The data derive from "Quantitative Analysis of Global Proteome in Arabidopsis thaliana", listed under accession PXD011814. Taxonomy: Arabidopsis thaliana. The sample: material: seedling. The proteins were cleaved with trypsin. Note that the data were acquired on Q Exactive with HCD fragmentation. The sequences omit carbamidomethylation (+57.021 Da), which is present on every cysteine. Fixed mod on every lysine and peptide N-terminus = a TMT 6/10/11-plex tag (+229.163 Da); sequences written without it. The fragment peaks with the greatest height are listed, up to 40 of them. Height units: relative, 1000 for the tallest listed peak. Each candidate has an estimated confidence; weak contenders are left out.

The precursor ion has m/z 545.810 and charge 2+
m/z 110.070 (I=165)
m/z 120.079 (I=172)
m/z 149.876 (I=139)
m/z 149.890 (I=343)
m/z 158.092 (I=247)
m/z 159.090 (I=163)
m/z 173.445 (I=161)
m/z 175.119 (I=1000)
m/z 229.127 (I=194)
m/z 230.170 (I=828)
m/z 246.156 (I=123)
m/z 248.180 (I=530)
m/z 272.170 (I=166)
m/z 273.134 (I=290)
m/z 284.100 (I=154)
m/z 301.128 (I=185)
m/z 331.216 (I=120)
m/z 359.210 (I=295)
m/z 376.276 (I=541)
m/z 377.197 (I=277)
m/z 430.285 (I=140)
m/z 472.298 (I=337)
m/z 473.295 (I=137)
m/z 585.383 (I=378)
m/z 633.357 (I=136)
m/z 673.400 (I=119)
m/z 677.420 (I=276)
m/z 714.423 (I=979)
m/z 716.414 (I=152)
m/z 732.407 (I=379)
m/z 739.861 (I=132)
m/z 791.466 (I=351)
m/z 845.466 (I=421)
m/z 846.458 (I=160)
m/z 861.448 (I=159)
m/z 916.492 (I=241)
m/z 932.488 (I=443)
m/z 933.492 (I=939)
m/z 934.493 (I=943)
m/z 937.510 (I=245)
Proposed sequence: ELIEMAR, 98%
Modified residues: only the fixed ones | Molecular formula: C44[13C]4H84N11[15N]O14S | Explained intensity: 44% | Bonds covered: 6 of 6 | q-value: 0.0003 | Residues the ladder does not order: none
Peak labels: 158.09: y_1-NH3, 175.12: y_1, 229.13: y_2-NH3, 230.17: whole tag, 246.16: y_2, 331.22: a_1, 359.21: b_1, 377.20: y_3, 472.30: b_2, 585.38: b_3, 714.42: b_4, 732.41: y_6, 845.47: b_5, 916.49: b_6